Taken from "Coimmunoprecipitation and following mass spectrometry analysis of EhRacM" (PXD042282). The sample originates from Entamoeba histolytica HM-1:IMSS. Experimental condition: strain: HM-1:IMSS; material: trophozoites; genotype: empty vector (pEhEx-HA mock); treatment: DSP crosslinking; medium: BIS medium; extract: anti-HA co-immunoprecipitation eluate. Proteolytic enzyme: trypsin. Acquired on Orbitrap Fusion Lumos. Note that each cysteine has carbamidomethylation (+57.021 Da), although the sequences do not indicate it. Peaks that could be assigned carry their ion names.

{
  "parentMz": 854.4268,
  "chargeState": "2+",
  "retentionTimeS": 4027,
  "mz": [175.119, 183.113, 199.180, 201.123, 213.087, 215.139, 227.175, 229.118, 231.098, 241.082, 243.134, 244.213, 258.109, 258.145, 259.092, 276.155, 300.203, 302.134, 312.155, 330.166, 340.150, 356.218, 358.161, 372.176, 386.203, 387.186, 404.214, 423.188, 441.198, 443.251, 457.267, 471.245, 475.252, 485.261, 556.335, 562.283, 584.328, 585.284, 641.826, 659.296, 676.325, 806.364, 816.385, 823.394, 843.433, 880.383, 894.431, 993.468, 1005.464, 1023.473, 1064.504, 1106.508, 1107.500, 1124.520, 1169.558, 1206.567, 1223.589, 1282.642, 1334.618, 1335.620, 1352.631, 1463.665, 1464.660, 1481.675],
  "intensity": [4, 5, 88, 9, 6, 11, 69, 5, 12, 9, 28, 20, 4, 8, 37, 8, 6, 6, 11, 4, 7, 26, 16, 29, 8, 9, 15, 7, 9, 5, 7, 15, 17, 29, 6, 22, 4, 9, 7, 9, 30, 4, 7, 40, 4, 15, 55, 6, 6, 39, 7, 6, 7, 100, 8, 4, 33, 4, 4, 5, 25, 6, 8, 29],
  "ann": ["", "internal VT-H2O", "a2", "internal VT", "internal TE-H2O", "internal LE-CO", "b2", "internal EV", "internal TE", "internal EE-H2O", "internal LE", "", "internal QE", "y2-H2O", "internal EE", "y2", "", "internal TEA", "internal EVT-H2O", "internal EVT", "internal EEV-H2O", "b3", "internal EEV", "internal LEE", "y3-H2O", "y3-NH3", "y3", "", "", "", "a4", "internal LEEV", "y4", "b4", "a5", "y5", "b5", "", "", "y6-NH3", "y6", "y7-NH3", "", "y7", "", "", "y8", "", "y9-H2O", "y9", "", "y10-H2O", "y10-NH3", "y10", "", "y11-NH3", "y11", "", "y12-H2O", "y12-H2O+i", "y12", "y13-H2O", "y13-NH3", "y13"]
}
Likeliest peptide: ILEEVTEAFNSAQEK
Confidence: 99%
PTMs: none
Chemical formula: C74H118N18O28
Theoretical neutral mass: 1706.8363 Da
Precursor mass error: +1.6 ppm
From protein: Calcium-regulated actin-bundling protein C-terminal domain-containing protein (EHI_086690, C4M8Z5)
Species: Entamoeba histolytica
Measured neutral mass: 1706.839 Da
Order not fixed by the main ion series: E14-K15